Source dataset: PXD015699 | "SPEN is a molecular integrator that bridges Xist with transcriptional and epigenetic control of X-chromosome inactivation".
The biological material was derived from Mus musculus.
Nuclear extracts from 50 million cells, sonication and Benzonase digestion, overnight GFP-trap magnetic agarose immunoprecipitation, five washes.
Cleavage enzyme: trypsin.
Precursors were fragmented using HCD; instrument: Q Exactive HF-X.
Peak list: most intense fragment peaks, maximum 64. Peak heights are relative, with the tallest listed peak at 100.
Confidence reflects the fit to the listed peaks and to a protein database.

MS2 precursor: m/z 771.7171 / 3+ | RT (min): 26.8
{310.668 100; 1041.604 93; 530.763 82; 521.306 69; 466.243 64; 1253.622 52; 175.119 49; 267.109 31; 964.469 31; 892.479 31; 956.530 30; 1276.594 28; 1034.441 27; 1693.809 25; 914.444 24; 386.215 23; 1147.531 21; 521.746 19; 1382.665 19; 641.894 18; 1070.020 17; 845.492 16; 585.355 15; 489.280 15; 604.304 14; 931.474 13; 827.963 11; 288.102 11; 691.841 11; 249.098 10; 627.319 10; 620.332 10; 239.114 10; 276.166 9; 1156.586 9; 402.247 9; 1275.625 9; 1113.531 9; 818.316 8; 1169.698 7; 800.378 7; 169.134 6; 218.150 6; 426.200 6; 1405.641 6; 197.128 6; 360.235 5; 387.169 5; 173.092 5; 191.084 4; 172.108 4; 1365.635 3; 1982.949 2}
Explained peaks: [(175.119, "y1+"), (620.332, "y5+"), (310.668, "y5++"), (931.474, "y8+"), (466.243, "y8++"), (530.763, "y9++"), (964.469, "y17++"), (173.092, "b2+"), (386.215, "b4+"), (1253.622, "b12+"), (627.319, "b12++"), (1382.665, "b13+"), (691.841, "b13++"), (1693.809, "b16+"), (1070.020, "b20++"), (914.444, "y8-NH3+"), (1365.635, "b13-NH3+"), (169.134, "internal-PV-CO"), (197.128, "internal-PV")]
Putative IDs:
  TAGRPGKENINDEPVDMSARR (90%)
Cleavages seen: 6 of 20
Measured neutral mass: 2312.129 Da
Order not fixed by the main ion series: T1-A2, G3-R4, P5-D12, P14-D16, M17-R20
Further peaks fit a co-eluting peptide: HEYQANGPEDLNR (2+), giving b2+ 267.109, y3+ 402.247, y10+ 1113.531, y11+ 1276.594, y12+ 1405.641